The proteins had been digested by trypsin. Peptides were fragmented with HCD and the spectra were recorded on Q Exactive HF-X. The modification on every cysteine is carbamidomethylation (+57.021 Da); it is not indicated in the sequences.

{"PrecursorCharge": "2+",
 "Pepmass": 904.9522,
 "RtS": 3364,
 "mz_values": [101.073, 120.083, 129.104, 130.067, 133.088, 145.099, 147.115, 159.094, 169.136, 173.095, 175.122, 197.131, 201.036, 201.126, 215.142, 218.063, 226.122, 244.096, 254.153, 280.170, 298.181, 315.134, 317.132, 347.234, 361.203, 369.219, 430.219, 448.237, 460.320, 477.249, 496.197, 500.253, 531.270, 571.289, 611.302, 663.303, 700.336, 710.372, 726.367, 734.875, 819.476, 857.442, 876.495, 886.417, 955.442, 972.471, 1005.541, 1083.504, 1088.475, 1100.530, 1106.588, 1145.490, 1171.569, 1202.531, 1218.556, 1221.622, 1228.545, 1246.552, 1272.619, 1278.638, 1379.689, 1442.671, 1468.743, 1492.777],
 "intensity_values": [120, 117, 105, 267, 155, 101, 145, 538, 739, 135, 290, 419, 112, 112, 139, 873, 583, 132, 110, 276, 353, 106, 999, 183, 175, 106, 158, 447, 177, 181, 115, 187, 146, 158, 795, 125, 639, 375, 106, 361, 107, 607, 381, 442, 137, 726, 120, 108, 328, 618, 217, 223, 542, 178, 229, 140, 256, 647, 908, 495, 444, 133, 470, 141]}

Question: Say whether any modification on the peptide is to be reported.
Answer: No modification to report.

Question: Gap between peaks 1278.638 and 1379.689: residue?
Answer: The peaks are 101.051 apart, matching threonine (T) with residue mass 101.048.

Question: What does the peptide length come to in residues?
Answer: Peptide length = 17 residues.

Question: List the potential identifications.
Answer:
1. GCVLTGDTEGPFDLSIK: confident, 99%

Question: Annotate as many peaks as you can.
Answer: 120.083 [imm F], 129.104 [y1-H2O], 147.115 [y1], 218.063 [b2], 317.132 [b3], 347.234 [y3], 430.219 [b4], 460.320 [y4], 531.270 [b5], 819.476 [y7], 876.495 [y8], 1005.541 [y9], 1106.588 [y10], 1221.622 [y11], 1278.638 [y12], 1379.689 [y13], 1492.777 [y14]
Probably co-isolated: IRDDAEWSNGTPVTAQDFVYSWR (3+), giving 175.122 [y1], 361.203 [y2], 448.237 [y3], 500.253 [b4], 571.289 [b5], 611.302 [y4], 700.336 [b6], 710.372 [y5], 857.442 [y6], 886.417 [b7], 972.471 [y7], 1100.530 [y8], 1171.569 [y9], 1272.619 [y10], 1468.743 [y12]